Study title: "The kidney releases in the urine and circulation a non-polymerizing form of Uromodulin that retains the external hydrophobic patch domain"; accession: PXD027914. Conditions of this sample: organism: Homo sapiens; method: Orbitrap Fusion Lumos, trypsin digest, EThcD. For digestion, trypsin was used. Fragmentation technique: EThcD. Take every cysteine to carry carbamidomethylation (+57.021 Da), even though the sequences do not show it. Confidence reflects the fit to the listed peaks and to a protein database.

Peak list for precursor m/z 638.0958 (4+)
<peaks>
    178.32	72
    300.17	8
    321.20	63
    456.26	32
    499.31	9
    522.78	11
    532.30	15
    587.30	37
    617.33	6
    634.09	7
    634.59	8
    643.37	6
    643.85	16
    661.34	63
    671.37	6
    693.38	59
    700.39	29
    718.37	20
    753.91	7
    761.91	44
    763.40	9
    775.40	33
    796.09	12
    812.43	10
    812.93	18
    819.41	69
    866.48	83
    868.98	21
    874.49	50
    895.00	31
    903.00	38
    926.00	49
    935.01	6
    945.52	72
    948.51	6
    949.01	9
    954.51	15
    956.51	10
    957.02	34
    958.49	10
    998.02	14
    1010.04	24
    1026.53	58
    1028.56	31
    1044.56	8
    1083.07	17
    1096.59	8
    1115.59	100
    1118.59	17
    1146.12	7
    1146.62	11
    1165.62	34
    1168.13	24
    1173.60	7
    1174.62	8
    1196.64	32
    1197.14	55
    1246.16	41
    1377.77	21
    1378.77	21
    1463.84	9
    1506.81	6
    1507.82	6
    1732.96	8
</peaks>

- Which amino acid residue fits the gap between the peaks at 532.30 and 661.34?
  Taking the difference yields 129.04, in agreement with glutamate (E), residue mass 129.04.

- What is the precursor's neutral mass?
  2548.354 Da, calculated as (m/z − 1.00728) × 4.

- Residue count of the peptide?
  The peptide has 24 residues.

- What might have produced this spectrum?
  FRNPETGKPELVHTLNGSGLAVGR, 99%

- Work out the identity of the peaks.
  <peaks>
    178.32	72 unknown
    300.17	8 unknown
    321.20	63 c(2)
    456.26	32 unknown
    499.31	9 z(5)
    522.78	11 c(9)^2+
    532.30	15 c(4)
    587.30	37 c(10)^2+
    617.33	6 unknown
    634.09	7 unknown
    634.59	8 unknown
    643.37	6 z(7)
    643.85	16 c(11)^2+
    661.34	63 c(5)
    671.37	6 unknown
    693.38	59 c(12)^2+
    700.39	29 z(8)
    718.37	20 unknown
    753.91	7 z(15)^2+
    761.91	44 unknown
    763.40	9 unknown
    775.40	33 unknown
    796.09	12 z(23)^3+
    812.43	10 c(14)^2+
    812.93	18 c(14)^2+ 13C
    819.41	69 c(7)
    866.48	83 z(17)^2+
    868.98	21 c(15)^2+
    874.49	50 y(17)^2+
    895.00	31 z(18)^2+
    903.00	38 y(18)^2+
    926.00	49 c(16)^2+
    935.01	6 unknown
    945.52	72 z(19)^2+
    948.51	6 unknown
    949.01	9 unknown
    954.51	15 c(17)^2+
    956.51	10 unknown
    957.02	34 unknown
    958.49	10 unknown
    998.02	14 c(18)^2+
    1010.04	24 z(20)^2+
    1026.53	58 c(19)^2+
    1028.56	31 z(11)
    1044.56	8 unknown
    1083.07	17 c(20)^2+
    1096.59	8 unknown
    1115.59	100 z(22)^2+
    1118.59	17 c(21)^2+
    1146.12	7 unknown
    1146.62	11 unknown
    1165.62	34 z(12)
    1168.13	24 c(22)^2+
    1173.60	7 c(10)
    1174.62	8 unknown
    1196.64	32 c(23)^2+
    1197.14	55 c(23)^2+ 13C
    1246.16	41 unknown
    1377.77	21 z(14)
    1378.77	21 z(14)+H
    1463.84	9 unknown
    1506.81	6 z(15)
    1507.82	6 z(15)+H
    1732.96	8 z(17)+H
</peaks>

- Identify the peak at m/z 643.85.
  m/z 643.85 is assigned as c(11)^2+, that is, the first 11 residues (FRNPETGKPEL), charge 2+.

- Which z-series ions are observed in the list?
  z5, z7, z8, z11, z12, z14, z15, z17, z18, z19, z20, z22 and z23.

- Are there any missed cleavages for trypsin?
  1; cleavage was missed after R2.